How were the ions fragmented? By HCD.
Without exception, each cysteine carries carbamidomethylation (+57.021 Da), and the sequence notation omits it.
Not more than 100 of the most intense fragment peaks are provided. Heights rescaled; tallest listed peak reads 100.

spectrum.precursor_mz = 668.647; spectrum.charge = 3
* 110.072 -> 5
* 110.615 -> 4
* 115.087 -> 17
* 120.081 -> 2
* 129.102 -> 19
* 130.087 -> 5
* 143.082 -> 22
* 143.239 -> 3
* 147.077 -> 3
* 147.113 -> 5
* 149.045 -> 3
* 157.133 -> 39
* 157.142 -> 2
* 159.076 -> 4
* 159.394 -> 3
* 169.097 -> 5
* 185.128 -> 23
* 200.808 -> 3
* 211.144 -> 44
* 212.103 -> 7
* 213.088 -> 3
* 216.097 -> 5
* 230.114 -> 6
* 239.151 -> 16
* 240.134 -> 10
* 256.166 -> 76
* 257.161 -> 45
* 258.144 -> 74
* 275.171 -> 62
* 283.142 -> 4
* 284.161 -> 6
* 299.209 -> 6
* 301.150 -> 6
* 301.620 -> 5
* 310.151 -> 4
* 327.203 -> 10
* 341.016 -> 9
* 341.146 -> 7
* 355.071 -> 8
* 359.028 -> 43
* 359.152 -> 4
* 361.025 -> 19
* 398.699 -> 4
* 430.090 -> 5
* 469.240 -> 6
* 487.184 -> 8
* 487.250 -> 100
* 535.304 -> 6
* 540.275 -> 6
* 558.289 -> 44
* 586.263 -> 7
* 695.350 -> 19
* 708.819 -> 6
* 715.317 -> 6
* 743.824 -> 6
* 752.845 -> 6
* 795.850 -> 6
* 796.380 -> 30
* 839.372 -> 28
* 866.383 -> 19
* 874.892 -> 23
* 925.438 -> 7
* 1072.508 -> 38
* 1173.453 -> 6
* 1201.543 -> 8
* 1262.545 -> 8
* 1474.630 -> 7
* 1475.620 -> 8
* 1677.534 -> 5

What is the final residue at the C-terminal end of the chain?
K = lysine.

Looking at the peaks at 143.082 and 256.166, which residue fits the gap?
The separation is 113.084, consistent with leucine or isoleucine (L/I) at residue mass 113.084.

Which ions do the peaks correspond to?
imm. H	110.07
a2	115.09
imm. F	120.08
y1-H2O	129.10
y1-NH3	130.09
b2	143.08
y1	147.11
int. AI-CO	157.13
int. AS	159.08
int. AP	169.10
int. AI	185.13
int. PD	213.09
int. NT	216.10
b3	256.17
y2-H2O	257.16
y2-NH3	258.14
y2	275.17
a4	299.21
int. THA	310.15
b4	327.20
int. PDQ	341.15
y7++	398.70
y4-H2O	469.24
y4	487.25
y5-H2O	540.28
y5	558.29
y6	695.35
y12++	708.82
b14-NH3++	715.32
y13-NH3++	743.82
y14++	795.85
y15++	839.37
y16-NH3++	866.38
y16++	874.89
y8	925.44
y9	1072.51
y10	1201.54

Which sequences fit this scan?
AAIASSSNTEFETHAPDQK
Chance of being right: 99%

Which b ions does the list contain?
b2, b3 and b4.

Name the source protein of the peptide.
Partitioning defective 6 homolog beta (PARD6B, Q9BYG5), residues 343 to 361.

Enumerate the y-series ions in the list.
y1, y2, y4, y5, y6, y7, y8, y9, y10, y12, y14, y15 and y16.

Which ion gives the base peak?
The signal at m/z 487.250 is annotated y4: the last 4 residues (PDQK), charge 1+.